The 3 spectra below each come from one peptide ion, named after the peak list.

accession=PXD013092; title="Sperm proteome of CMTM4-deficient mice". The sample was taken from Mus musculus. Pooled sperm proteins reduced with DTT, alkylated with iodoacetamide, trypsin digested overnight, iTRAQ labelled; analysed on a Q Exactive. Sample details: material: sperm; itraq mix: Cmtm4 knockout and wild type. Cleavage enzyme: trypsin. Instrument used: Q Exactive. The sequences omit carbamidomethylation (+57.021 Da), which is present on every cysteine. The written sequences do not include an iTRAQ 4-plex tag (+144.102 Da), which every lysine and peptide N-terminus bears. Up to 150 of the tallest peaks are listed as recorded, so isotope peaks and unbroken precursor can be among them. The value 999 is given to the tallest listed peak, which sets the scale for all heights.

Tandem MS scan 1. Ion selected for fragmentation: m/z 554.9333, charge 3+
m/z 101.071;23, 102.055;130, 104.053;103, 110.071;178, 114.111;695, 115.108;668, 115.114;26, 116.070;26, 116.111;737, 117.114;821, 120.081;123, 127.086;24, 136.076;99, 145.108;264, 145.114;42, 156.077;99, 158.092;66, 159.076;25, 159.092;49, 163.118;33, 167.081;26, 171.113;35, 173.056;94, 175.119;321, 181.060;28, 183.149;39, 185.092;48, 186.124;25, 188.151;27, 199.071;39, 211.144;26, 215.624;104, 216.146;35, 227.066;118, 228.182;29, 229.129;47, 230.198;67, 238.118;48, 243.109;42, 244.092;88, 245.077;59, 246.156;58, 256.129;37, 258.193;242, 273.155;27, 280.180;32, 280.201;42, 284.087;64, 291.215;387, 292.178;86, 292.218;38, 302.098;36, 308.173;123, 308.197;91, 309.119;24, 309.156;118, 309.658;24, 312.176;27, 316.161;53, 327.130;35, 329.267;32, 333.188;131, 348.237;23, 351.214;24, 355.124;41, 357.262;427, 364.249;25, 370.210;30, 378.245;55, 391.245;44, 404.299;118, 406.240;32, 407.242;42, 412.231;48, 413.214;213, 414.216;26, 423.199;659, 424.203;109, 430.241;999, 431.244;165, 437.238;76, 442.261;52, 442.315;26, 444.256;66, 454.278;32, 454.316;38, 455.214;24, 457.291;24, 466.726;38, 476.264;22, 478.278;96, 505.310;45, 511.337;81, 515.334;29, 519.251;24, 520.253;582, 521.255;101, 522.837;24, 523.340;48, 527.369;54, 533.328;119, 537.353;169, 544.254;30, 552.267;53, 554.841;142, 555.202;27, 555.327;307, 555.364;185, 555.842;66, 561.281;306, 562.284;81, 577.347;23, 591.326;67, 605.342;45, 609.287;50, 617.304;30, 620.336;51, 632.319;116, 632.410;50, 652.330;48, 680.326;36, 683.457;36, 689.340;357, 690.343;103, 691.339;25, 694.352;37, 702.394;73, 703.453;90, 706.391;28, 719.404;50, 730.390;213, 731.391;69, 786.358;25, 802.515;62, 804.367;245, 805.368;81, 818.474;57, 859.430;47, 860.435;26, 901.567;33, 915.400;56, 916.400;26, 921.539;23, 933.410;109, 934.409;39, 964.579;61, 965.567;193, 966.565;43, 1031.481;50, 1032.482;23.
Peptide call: YDPPLEDGAMPSAR, probability 99%
Chemical formula: C69[13C]3H111N18[15N]O24S; Error: -3.6 ppm
Ions assigned:
- y4, 430.241
- reporter, 117.114
- reporter, 116.111
- reporter, 114.111
- reporter, 115.108
- b2, 423.199
- b3, 520.253
- y7, 689.340
- y1, 175.119
- y5, 561.281
- whole tag, 145.108
- y8, 804.367
- b5, 730.390
- y4-17, 413.214
- y4 M+1, 431.244
- y3, 333.188
- imm(E), 102.055
- b1, 308.173
- int. ED-18, 227.066
- y6, 632.319
- y9, 933.410
- b2 M+1, 424.203
- y4^2+, 215.624
- y7 M+1, 690.343
- imm(M), 104.053
- b3 M+1, 521.255
- imm(Y), 136.076
- int. DG, 173.056
- int. PPL, 308.197
- int. DGA, 244.092
- y5 M+1, 562.284
- y8 M+1, 805.368
- int. PPLE, 437.238
- a5, 702.394
- b5 M+1, 731.391
- y1-17, 158.092
- int. EDG-18, 284.087
- int. ED, 245.077
- y2, 246.156
- y9-18, 915.400
- int. PPLED, 552.267
- y3-17, 316.161
- int. PPLEDG, 609.287
- b8, 1031.481
- int. PS, 185.092
- y4-18, 412.231
- int. PSA-18, 238.118
- y2-17, 229.129
- b6, 859.430
- int. PL-28, 183.149
- y9 M+1, 934.409
- int. PSA, 256.129
- int. EDG, 302.098
- a1, 280.180
- y5-17, 544.254
- b4, 617.304
- y4-17 M+1, 414.216
- int. PS-18, 167.081
- int. PL, 211.144
- b6 M+1, 860.435
- y9-18 M+1, 916.400
- reporter, 115.114
- y8-18, 786.358
- int. SA, 159.076
- int. PLED, 455.214
- b8 M+1, 1032.482

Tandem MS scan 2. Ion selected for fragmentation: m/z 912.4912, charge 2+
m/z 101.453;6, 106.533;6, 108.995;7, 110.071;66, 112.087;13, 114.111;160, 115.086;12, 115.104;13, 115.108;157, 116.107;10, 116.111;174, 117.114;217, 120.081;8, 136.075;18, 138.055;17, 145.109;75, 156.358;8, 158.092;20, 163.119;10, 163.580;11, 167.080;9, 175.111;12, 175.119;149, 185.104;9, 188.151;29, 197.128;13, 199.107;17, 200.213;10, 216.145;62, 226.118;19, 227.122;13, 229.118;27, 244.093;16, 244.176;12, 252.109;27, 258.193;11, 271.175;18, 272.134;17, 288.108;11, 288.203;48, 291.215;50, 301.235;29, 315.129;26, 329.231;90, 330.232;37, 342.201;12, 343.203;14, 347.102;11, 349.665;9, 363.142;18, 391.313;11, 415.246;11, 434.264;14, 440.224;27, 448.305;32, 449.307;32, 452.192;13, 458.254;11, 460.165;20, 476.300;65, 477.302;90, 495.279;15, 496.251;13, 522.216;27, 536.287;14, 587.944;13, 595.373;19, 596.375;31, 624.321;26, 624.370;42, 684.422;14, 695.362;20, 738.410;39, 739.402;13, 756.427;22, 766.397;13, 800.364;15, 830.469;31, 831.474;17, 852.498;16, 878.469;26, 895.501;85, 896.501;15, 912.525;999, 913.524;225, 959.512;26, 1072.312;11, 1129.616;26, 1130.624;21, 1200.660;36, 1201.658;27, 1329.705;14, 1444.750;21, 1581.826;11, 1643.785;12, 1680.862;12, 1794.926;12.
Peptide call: VHNEAAVEAQITELR, probability 99%
Chemical formula: C75[13C]3H130N23[15N]O26; Error: +1.1 ppm
Ions assigned:
- reporter, 117.114
- reporter, 116.111
- reporter, 114.111
- reporter, 115.108
- y1, 175.119
- whole tag, 145.109
- imm(H), 110.071
- y2, 288.203
- y11, 1200.660
- y7, 830.469
- y11 M+1, 1201.658
- y10, 1129.616
- y8, 959.512
- b4, 624.321
- int. NEA, 315.129
- y10 M+1, 1130.624
- y1-17, 158.092
- b5, 695.362
- y2-17, 271.175
- y7 M+1, 831.474
- b3, 495.279
- y12, 1329.705
- b6, 766.397
- imm(R-17), 112.087
- int. HNEA, 452.192
- reporter, 115.104
- b1, 244.176
- reporter, 116.107

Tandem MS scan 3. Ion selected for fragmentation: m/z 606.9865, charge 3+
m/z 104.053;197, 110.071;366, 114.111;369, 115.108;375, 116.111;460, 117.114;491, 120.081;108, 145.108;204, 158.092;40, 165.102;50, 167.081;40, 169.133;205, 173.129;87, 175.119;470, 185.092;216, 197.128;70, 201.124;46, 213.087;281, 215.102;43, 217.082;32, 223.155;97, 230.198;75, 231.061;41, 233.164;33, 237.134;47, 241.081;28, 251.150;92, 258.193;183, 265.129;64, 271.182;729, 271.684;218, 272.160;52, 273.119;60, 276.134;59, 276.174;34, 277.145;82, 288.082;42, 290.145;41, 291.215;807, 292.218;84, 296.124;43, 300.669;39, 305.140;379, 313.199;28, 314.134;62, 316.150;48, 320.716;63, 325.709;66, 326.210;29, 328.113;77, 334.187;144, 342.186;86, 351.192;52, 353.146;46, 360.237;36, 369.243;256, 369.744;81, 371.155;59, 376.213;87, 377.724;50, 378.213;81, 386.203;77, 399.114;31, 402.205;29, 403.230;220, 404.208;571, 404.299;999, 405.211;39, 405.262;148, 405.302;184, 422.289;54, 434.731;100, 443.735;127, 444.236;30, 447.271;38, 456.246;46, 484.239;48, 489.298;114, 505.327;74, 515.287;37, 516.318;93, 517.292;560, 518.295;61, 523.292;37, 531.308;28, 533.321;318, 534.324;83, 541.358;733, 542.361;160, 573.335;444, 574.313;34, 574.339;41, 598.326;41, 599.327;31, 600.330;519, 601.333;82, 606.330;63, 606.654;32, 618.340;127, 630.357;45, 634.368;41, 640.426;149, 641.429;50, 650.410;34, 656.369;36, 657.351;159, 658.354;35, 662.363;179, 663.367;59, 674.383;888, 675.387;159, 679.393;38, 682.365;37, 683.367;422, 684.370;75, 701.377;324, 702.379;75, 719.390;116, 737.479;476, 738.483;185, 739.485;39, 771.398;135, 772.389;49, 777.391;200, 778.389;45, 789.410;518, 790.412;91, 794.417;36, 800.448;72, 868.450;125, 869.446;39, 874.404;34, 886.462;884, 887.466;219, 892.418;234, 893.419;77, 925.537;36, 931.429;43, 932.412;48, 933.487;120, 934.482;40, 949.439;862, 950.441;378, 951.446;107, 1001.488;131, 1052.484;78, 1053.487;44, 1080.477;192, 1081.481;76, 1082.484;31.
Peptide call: CVLTTVDPDTGIIDR, probability 99%
Chemical formula: C74[13C]3H131N20[15N]O27S; Error: +3.4 ppm
Ions assigned:
- y6, 674.383
- y8, 886.462
- b2, 404.208
- b3, 517.292
- b4-18, 600.330
- y7, 789.410
- reporter, 117.114
- y1, 175.119
- reporter, 116.111
- y5, 573.335
- b1, 305.140
- reporter, 115.108
- reporter, 114.111
- b5-18, 701.377
- int. DP, 213.087
- y3, 403.230
- y8 M+1, 887.466
- int. DP-28, 185.092
- whole tag, 145.108
- y6 M+1, 675.387
- y6-17, 657.351
- y7-18, 771.398
- y9, 1001.488
- y8^2+, 443.735
- b4, 618.340
- y8-18, 868.450
- b7, 933.487
- b5, 719.390
- a3, 489.298
- y8-18^2+, 434.731
- y4, 516.318
- y7 M+1, 790.412
- int. TV-28, 173.129
- a2, 376.213
- a1, 277.145
- b4-18 M+1, 601.333
- int. DPD, 328.113
- b5-18 M+1, 702.379
- b6-18, 800.448
- int. PDT, 314.134
- b3 M+1, 518.295
- y2-17, 273.119
- int. PDTG, 371.155
- int. TGI, 272.160
- y7-17, 772.389
- int. TVD, 316.150
- int. PDTGI, 484.239
- int. TV, 201.124
- int. VD, 215.102
- int. PDT-18, 296.124
- y5 M+1, 574.339
- y2, 290.145
- y1-17, 158.092
- b7 M+1, 934.482
- b2 M+1, 405.211
- y8-18 M+1, 869.446
- y6-18, 656.369
- y6-17 M+1, 658.354
- int. DT, 217.082
- y8^2+ M+1, 444.236